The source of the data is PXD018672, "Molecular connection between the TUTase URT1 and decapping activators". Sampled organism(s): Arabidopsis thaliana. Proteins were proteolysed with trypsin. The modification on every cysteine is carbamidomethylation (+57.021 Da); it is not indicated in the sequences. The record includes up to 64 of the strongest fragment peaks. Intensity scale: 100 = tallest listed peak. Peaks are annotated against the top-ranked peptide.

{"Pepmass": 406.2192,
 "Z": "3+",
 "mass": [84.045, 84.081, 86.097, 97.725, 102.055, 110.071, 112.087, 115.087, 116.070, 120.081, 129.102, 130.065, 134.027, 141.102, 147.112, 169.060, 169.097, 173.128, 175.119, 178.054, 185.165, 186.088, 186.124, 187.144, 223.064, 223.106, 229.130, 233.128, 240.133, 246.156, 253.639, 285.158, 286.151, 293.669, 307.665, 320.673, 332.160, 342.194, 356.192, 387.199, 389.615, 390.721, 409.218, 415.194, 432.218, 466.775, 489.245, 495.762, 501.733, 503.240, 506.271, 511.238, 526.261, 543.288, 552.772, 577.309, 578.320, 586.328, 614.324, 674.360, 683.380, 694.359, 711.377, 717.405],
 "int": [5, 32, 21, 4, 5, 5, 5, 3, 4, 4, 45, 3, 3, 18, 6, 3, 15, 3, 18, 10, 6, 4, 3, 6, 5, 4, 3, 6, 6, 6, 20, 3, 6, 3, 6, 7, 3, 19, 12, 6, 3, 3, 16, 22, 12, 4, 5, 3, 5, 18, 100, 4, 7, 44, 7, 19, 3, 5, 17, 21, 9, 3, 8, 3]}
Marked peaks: y1 +R = 175.119, y2 +A = 246.156, y3 +Y = 409.218, y4 +P = 506.271, y4^2 = 253.639, y5 +A = 577.309, y6 +P = 674.360, b2 +RE = 286.151, b3 +E = 415.194, b4 +K = 543.288, b5^2 +P = 320.673, b6 +A = 711.377, b6^2 = 356.192, y2-NH3 = 229.130, y4-NH3 = 489.245, b4-NH3 = 526.261, a3 = 387.199, a6 = 683.380, internal PA-CO = 141.102, internal PA = 169.097, internal APY = 332.160, immonium E-H2O = 84.045, immonium K-NH3 = 84.081, immonium E = 102.055, immonium R-NH3 = 112.087
What it could be:
* REEKPAPYAR, very strong
Formula: C53H85N17O16; Mass error: -0.2 ppm; Share of listed intensity explained: 60%; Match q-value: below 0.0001; Precursor neutral mass: 1215.636 Da